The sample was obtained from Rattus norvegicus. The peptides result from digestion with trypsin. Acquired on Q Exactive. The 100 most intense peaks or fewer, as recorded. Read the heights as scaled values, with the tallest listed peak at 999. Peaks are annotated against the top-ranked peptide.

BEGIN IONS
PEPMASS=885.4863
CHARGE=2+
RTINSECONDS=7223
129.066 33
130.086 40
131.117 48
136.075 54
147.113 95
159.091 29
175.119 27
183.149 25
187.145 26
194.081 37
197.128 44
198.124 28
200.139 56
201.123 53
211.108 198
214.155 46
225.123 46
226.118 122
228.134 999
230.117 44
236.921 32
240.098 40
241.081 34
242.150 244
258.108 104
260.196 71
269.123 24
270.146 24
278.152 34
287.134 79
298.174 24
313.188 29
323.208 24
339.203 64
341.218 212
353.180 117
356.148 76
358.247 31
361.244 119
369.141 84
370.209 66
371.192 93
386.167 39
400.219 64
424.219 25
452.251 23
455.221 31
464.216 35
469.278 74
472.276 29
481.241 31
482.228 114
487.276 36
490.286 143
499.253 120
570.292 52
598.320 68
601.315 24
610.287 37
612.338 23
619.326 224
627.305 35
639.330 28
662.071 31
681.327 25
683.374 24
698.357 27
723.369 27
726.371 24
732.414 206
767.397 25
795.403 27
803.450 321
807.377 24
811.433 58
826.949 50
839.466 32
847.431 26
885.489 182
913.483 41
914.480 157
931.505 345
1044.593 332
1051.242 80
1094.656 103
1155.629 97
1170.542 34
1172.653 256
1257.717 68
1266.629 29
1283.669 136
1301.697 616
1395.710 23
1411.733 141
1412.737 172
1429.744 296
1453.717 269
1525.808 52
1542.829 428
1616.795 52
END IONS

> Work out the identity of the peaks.
147.113 y1 | 260.196 y2 | 361.244 y3 | 490.286 y4 | 619.326 y5 | 732.414 y6 | 803.450 y7 | 931.505 y8 | 1044.593 y9 | 1172.653 y10 | 1301.697 y11 | 1429.744 y12 | 1542.829 y13 | 228.134 b2 | 341.218 b3 | 469.278 b4 | 598.320 b5 | 726.371 b6 | 839.466 b7 | 130.086 y1-17 | 472.276 y4-18 | 601.315 y5-18 | 914.480 y8-17 | 1155.629 y10-17 | 1283.669 y11-18 | 1411.733 y12-18 | 1412.737 y12-17 | 1525.808 y13-17 | 826.949 y14-18(2+) | 211.108 b2-17 | 323.208 b3-18 | 452.251 b4-17 | 200.139 a2 | 885.489 p(2+) | 214.155 internal QL-28 | 240.098 internal QE-18 | 242.150 internal QL | 258.108 internal QE | 313.188 internal LQA | 353.180 internal LQE-18 | 370.209 internal QLQ | 371.192 internal LQE | 386.167 internal QEQ | 499.253 internal QLQE

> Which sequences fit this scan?
#1 VQLQEQLQALEETLK - 99%

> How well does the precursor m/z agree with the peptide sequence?
Calculated m/z: 885.4858; error: +0.5 ppm.